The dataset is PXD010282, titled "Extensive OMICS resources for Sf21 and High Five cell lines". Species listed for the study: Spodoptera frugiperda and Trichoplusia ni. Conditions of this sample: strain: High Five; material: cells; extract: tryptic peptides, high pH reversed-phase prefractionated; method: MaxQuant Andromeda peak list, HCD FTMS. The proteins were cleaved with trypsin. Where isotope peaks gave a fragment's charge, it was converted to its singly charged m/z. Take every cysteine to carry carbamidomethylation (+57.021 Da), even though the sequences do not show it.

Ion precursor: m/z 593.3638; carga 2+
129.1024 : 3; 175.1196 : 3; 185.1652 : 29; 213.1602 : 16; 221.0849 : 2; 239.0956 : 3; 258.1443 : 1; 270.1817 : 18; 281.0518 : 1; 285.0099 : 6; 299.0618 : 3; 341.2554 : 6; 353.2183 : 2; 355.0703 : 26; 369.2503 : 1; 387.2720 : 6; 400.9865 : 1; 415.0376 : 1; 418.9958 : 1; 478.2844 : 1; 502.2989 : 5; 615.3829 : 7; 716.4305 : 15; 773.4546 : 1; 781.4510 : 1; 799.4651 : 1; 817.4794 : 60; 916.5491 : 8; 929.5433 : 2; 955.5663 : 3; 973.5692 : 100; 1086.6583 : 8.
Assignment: VLGVTTLDIVR (0.99)
Molecular formula: C53H96N14O16
Bonds covered: 9 of 10
Precursor neutral mass: 1184.713 Da
Interpreted peaks: {"175.1196": "y1", "185.1652": "a2", "213.1602": "b2", "258.1443": "internal GVT", "270.1817": "b3", "341.2554": "a4", "369.2503": "b4", "387.2720": "y3", "478.2844": "y9-H2O^2+", "502.2989": "y4", "615.3829": "y5", "716.4305": "y6", "781.4510": "b8-H2O", "799.4651": "b8", "817.4794": "y7", "916.5491": "y8", "955.5663": "y9-H2O", "973.5692": "y9", "1086.6583": "y10"}